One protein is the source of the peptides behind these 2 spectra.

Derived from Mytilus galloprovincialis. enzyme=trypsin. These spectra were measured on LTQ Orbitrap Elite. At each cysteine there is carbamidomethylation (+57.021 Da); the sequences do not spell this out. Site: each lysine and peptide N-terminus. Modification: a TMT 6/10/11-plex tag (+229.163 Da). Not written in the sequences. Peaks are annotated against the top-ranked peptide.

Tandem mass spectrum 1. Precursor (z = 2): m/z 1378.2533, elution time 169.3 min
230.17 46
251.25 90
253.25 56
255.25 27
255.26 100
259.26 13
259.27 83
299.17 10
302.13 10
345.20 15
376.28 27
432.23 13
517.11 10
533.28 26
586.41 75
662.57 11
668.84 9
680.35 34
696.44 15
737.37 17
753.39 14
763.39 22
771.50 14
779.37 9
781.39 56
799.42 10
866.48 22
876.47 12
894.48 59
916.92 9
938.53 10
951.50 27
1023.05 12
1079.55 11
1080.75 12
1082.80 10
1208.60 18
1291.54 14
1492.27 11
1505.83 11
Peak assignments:
- y1, 376.28
- y3, 586.41
- y5, 771.50
- b1, 345.20
- b2, 432.23
- b3, 533.28
- b4, 680.35
- b5, 781.39
- b6, 894.48
- b7, 951.50
- b8, 1079.55
- b9, 1208.60
- b5-H2O, 763.39
- b6-H2O, 876.47
- a6, 866.48
- internal-IGQ, 299.17
- tag ion, 230.17
Top candidate: DSTFTIGQEFQSTSLIGQPLK
Probability correct: 0.99

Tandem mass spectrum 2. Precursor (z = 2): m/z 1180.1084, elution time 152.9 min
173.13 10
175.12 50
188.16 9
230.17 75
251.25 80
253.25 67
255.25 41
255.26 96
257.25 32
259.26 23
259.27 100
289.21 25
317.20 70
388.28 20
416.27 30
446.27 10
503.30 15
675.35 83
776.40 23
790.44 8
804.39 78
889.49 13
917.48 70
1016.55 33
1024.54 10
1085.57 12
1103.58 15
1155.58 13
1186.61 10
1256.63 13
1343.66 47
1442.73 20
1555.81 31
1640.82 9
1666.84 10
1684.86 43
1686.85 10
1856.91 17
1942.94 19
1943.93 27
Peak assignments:
- y1, 175.12
- y4, 446.27
- y8, 790.44
- y10, 1024.54
- y11, 1155.58
- y12, 1256.63
- y13, 1343.66
- y14, 1442.73
- y15, 1555.81
- y16, 1684.86
- y18, 1856.91
- y19, 1943.93
- b1, 317.20
- b2, 416.27
- b3, 503.30
- b5, 675.35
- b6, 804.39
- b7, 917.48
- b8, 1016.55
- b9, 1103.58
- y16-H2O, 1666.84
- b9-H2O, 1085.57
- b10-H2O, 1186.61
- a1, 289.21
- a2, 388.28
- a6, 776.40
- a7, 889.49
- tag ion, 230.17
Top candidate: SVSGDELVSTMSFGSVTATVR
Probability correct: 0.99

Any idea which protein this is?
Lipocalin/cytosolic fatty-acid binding domain-containing protein (MGAL_10B025853, A0A8B6GHC2).

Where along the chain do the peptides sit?
DSTFTIGQEFQSTSLIGQPLK (60-80), SVSGDELVSTMSFGSVTATVR (106-126).

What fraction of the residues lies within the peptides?
Of the 130 residues in the protein, the peptides cover 42, or 32%.